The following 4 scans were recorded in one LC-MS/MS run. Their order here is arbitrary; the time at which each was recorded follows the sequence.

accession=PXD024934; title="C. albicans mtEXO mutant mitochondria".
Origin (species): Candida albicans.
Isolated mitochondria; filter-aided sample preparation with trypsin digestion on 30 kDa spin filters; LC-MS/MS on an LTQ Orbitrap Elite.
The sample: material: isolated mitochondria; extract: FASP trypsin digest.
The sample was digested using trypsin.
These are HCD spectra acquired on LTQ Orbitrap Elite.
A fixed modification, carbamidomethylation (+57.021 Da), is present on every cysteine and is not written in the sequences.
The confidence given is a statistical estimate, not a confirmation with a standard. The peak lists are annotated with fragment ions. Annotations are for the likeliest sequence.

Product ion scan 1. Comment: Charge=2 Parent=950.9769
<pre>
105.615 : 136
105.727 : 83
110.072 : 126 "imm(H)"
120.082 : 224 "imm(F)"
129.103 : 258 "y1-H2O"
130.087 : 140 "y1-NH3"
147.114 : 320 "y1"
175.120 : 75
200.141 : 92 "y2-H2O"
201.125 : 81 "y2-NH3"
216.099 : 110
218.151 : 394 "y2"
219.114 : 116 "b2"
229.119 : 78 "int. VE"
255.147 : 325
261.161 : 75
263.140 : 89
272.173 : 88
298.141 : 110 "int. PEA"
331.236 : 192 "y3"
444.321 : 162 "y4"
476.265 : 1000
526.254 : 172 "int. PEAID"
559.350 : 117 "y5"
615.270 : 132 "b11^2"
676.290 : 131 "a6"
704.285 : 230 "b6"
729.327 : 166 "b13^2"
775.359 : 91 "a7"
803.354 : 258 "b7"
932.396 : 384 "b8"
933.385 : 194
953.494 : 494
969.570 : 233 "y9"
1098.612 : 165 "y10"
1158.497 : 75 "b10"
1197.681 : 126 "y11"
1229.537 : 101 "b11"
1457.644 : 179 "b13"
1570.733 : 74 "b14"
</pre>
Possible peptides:
  FASCTHVEPEAIDLLAK [high]
Retention time: 92.7 min

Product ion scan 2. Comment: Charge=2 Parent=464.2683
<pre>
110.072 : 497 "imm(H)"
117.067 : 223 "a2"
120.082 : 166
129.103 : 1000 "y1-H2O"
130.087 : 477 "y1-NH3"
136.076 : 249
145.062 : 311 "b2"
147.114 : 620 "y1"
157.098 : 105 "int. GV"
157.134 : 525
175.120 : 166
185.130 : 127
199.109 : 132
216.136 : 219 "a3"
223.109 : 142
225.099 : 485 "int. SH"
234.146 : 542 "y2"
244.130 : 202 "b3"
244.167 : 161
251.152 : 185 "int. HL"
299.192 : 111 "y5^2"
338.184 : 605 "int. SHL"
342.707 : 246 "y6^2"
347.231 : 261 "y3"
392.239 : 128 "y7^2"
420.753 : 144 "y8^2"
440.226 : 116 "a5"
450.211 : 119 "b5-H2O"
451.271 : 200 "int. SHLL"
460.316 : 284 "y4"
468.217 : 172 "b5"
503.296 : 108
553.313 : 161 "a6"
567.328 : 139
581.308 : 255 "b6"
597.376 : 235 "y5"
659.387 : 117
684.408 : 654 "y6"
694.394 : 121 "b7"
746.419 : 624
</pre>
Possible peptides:
  SGVSHLLSK [very high]
Retention time: 30.8 min

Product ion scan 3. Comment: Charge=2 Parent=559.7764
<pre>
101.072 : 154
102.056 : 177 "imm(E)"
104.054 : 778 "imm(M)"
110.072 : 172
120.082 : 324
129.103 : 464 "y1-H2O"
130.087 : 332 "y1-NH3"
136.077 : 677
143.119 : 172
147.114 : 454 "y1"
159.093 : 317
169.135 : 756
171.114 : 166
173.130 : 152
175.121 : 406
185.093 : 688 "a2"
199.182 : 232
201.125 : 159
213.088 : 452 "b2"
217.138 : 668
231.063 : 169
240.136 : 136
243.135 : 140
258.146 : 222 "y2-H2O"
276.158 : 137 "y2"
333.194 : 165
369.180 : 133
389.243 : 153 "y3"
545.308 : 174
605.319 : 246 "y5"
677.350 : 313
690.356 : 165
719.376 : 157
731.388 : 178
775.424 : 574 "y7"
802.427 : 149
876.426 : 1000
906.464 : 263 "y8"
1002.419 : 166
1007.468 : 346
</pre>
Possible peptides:
  DPMGLSEIEK [very high]
Retention time: 74.5 min

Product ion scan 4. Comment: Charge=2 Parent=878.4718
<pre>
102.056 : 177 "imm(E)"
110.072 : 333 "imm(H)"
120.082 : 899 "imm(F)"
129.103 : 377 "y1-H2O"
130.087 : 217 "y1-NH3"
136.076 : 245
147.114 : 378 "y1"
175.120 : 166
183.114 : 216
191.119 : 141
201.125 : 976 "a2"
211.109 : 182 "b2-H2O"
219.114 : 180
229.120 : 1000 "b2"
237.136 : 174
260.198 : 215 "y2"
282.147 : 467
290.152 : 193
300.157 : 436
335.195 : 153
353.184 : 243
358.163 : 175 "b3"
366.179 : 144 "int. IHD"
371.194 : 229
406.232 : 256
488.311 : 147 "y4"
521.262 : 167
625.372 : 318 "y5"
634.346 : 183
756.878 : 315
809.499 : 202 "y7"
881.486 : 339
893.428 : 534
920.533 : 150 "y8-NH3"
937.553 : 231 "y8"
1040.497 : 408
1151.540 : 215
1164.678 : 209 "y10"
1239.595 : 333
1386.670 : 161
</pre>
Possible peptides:
  VEESFNIQAIHDILK [very high]
Retention time: 120.5 min